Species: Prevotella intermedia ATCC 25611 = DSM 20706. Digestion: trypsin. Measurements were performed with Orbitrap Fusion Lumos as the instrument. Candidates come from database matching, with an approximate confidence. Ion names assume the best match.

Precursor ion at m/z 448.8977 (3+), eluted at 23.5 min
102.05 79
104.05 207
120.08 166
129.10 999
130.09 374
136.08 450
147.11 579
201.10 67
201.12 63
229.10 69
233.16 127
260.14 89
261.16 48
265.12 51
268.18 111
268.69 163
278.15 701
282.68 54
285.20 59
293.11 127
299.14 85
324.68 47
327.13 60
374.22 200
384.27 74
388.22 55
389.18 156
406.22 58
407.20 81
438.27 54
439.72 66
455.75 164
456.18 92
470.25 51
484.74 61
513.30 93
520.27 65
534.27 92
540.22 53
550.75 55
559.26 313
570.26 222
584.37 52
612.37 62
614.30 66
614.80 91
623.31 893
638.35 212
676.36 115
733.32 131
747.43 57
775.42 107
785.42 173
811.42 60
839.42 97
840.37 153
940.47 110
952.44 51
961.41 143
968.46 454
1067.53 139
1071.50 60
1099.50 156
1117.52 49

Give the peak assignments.
147.11: y1+
278.15: y2+
407.20: y3+
570.26: y4+
733.32: y5+
961.41: y7+
1117.52: y8+
559.26: y8++
623.31: y9++
384.27: b3+
612.37: b5+
775.42: b6+
388.22: b6++
1067.53: b8+
534.27: b8++
129.10: y1-H2O+
130.09: y1-NH3+
260.14: y2-H2O+
389.18: y3-H2O+
1099.50: y8-H2O+
614.30: y9-H2O++
614.80: y9-NH3++
584.37: a5+
747.43: a6+
201.10: internal PM-CO
229.10: internal PM
265.12: internal YE-CO
285.20: internal KR
293.11: internal YE
299.14: internal YY-CO
327.13: internal YY
456.18: internal YYE
513.30: internal KRPM
102.05: immonium E
104.05: immonium M
136.08: immonium Y

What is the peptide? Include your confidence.
VKRPMYYEMK
Confidence: 0.99

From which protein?
Polysaccharide biosynthesis/export protein (PIOMA14_I_0091, A0A0S3UGE9), residues 371 to 380; the same sequence is also encoded elsewhere (other genes: 12).

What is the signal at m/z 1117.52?
The ion observed at m/z 1117.52 is y8+. It represents the last 8 residues (RPMYYEMK), charge 1+.

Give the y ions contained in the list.
y1, y2, y3, y4, y5, y7, y8 and y9.

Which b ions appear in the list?
b3, b5, b6 and b8.